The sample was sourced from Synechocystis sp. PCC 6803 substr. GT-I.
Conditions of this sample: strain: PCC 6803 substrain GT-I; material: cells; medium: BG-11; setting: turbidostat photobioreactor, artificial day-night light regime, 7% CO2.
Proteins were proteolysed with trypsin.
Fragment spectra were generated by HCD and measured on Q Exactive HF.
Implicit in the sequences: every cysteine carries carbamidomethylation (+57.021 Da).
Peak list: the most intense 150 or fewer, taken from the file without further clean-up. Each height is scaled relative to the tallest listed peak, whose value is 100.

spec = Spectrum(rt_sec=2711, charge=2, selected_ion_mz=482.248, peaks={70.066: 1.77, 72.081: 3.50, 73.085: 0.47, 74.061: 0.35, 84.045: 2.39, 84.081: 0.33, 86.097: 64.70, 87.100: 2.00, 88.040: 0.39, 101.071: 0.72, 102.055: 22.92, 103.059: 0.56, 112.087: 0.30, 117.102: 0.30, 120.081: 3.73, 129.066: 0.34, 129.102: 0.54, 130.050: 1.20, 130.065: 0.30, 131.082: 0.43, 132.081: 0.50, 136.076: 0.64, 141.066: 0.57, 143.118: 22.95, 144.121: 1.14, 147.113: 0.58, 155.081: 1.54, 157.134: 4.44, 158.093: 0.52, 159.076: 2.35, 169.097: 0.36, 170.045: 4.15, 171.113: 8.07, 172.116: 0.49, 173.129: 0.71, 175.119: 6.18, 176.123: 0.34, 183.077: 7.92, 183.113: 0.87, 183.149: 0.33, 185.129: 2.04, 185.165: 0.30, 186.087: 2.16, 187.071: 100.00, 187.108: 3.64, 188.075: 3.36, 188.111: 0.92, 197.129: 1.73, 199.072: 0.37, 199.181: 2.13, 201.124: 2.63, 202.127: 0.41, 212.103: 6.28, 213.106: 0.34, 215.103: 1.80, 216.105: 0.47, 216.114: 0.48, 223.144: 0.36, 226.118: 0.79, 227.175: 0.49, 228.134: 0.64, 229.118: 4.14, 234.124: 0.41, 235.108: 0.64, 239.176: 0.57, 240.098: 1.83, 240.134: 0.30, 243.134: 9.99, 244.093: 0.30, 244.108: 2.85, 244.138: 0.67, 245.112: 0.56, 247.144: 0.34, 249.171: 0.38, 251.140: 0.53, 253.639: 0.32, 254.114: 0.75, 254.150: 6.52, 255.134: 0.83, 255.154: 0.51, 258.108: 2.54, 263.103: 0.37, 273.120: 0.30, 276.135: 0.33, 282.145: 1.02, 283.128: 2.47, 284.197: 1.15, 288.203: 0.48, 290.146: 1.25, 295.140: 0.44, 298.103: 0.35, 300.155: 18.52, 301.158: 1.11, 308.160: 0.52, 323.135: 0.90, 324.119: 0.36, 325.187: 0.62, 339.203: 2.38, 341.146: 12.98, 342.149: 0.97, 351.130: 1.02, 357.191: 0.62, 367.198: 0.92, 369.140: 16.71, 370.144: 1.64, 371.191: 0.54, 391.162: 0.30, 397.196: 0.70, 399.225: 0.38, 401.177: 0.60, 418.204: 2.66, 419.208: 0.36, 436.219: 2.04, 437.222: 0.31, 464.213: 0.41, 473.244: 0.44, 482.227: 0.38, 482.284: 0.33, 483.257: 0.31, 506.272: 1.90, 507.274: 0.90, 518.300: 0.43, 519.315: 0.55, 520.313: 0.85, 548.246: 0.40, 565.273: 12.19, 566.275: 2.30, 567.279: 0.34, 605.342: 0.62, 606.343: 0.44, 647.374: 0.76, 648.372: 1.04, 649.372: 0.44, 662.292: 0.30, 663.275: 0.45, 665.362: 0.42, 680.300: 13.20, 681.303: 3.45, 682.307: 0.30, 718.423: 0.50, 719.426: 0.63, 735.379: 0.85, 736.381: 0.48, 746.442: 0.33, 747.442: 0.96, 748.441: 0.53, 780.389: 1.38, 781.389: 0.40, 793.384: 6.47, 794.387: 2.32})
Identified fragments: y1 175.119; y2 290.146; y3 418.204; y4 565.273; y5 680.300; y6 793.384; y6++ 397.196; b2 171.113; b3 284.197; b4 399.225; y1-NH3 158.093; y2-NH3 273.120; y3-NH3 401.177; y4-NH3 548.246; y5-H2O 662.292; y5-NH3 663.275; a2 143.118; prec-H2O++ 473.244; internal DFQ 391.162; immonium Q-NH3 84.045; immonium L/I 86.097; immonium D 88.040; immonium Q 101.071; immonium R-NH3 112.087; immonium F 120.081; immonium L/I iso1 87.100; a2 iso1 144.121; b2 iso1 172.116; y1 iso1 176.123; y3 iso1 419.208; y4 iso1 566.275; y4 iso2 567.279; y5 iso1 681.303; y5 iso2 682.307; y6 iso1 794.387
Leading candidate: GLLDFQDR, probability 0.99
Elemental formula: C42H66N12O14
Monoisotopic mass: 962.4821 Da
Matched intensity: 35%
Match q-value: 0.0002
Source protein: Ferredoxin-dependent glutamate synthase 1 (gltB, P55037)
Residues: 875-882
Measured neutral mass: 962.481 Da
Residues whose order the peaks leave open: G1-L2